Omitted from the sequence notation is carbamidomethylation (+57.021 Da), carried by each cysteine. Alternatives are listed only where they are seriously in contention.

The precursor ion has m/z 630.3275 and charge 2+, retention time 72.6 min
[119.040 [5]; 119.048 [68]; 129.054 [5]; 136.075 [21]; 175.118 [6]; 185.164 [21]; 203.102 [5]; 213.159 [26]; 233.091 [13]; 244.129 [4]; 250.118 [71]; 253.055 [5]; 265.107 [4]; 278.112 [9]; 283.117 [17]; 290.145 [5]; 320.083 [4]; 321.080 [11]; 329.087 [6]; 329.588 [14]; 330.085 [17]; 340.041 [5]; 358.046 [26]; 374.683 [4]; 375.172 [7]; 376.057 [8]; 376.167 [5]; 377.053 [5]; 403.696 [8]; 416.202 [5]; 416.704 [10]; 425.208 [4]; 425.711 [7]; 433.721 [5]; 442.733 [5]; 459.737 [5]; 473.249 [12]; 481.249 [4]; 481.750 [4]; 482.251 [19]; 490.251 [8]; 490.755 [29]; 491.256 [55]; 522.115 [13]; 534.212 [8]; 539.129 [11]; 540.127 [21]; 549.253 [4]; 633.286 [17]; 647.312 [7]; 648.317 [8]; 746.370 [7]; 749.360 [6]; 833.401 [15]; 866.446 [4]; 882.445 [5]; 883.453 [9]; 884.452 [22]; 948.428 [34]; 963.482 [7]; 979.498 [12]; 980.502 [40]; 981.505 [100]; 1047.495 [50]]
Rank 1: VLVDSLVEDDR [0.99]
Modified residues: none; Elemental formula: C53H90N14O21; Monoisotopic mass: 1258.6405 Da; Error: -0.0 ppm; Explained intensity: 19%; Backbone bonds with an ion: 8 of 10; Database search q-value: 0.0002; Protein: Nuclear pore complex protein Nup205 (NUP205, Q92621); Location: 1524-1534
Annotated peaks:
ion	m/z
y1	175.12
y2	290.15
y4	534.21
y5	633.29
y6	746.37
y7	833.40
y8	948.43
y9	1047.50
b2	213.16
a2	185.16

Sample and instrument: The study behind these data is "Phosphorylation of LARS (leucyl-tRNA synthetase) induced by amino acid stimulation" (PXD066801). The sample was taken from Homo sapiens. Sample conditions: strain: HEK293T; material: cells; genotype: overexpression of FLAG-tagged LARS; extract: anti-FLAG affinity purification, in-gel digest of LARS band. Digested with trypsin. Spectra from Orbitrap Eclipse.